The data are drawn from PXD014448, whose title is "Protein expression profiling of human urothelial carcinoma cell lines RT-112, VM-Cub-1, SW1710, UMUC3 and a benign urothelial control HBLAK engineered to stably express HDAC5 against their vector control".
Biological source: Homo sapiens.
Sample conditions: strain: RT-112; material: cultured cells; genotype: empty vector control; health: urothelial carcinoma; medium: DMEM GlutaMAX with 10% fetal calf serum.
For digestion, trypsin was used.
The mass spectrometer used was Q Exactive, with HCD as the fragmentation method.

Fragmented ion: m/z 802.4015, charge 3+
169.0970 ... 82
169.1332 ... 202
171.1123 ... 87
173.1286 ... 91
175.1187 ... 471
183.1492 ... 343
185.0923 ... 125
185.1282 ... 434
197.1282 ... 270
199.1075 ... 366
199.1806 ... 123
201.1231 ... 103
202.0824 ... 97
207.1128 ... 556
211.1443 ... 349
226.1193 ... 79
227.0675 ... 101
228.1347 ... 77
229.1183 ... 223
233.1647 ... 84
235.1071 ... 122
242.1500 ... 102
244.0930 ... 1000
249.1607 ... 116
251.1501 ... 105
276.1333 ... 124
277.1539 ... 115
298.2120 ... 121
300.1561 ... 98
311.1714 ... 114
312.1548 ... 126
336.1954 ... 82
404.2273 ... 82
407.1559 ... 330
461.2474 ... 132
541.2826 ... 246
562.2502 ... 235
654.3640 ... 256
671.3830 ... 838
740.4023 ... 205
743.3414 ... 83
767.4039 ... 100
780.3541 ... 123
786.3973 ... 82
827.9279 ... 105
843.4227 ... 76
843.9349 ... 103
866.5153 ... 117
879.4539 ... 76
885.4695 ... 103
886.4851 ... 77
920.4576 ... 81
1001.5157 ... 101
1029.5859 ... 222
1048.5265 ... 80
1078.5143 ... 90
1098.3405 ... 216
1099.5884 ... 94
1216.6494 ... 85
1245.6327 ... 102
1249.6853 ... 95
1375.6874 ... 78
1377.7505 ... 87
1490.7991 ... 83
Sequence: DQYLLSPVNC[+57.0215]WYLVLHQTR [0.90]
PTMs: carbamidomethylation on C10
Molecular formula: C110H165N29O30S
Explained intensity: 29%
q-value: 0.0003
From protein: SLIT-ROBO Rho GTPase-activating protein 3 (SRGAP3, O43295)
Position in protein: 89-107
Protein's organism: Homo sapiens
Neutral mass: 2404.183 Da
Order not shown by the fragments: D1-Q2, L4-S6, P7-N9, C10-W11, L13-V14, Q17-T18
Annotation:
m/z 175.1187: y1
m/z 227.0675: b2-NH3
m/z 244.0930: b2
m/z 311.1714: internal PVN
m/z 404.2273: y3
m/z 407.1559: b3
m/z 541.2826: y4
m/z 654.3640: y5
m/z 786.3973: y12-NH3++
m/z 843.4227: y13++
m/z 866.5153: y7
m/z 1001.5157: b16++
m/z 1029.5859: y8
m/z 1375.6874: y10